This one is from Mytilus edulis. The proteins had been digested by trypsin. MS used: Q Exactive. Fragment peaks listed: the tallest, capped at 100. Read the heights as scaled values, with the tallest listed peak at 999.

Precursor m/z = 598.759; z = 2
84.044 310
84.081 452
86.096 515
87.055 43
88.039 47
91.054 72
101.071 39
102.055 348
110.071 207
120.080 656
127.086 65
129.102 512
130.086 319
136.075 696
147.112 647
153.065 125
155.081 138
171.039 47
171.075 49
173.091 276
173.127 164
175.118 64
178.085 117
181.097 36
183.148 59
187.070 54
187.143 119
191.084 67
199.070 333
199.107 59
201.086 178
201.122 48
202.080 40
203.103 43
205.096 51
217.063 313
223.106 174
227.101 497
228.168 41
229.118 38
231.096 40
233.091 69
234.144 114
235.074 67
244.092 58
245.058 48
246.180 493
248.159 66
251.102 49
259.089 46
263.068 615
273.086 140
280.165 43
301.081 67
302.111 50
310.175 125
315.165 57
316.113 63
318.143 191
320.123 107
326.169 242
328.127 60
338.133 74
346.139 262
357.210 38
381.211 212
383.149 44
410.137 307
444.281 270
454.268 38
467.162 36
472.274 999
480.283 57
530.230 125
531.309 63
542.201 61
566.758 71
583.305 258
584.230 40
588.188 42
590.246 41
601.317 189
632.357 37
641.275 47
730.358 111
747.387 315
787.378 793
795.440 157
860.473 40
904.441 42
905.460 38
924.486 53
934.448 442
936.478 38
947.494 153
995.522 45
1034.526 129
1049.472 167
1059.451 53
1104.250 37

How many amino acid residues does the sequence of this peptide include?
Length: 10 residues.

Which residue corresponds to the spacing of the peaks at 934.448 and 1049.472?
Here the gap is 115.024, a match for aspartate (D) with its residue mass of 115.027.

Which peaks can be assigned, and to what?
147.112 -> y1+ | 246.180 -> y2+ | 472.274 -> y4+ | 601.317 -> y5+ | 730.358 -> y6+ | 787.378 -> y7+ | 934.448 -> y8+ | 1049.472 -> y9+ | 263.068 -> b2+ | 410.137 -> b3+ | 467.162 -> b4+ | 129.102 -> y1-H2O+ | 130.086 -> y1-NH3+ | 228.168 -> y2-H2O+ | 357.210 -> y3-H2O+ | 454.268 -> y4-H2O+ | 583.305 -> y5-H2O+ | 199.070 -> b2-CH4SO+ | 245.058 -> b2-H2O+ | 346.139 -> b3-CH4SO+ | 235.074 -> a2+ | 566.758 -> precursor-CH4SO++ | 590.246 -> precursor-NH3++ | 316.113 -> int(GEE) | 320.123 -> int(DFG) | 326.169 -> int(PEV) | 84.044 -> Imm-E-H2O | 84.081 -> Imm-K-NH3 | 88.039 -> Imm-D | 102.055 -> Imm-E | 120.080 -> Imm-F

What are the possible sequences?
M[+15.9949]DFGEEPEVK 99%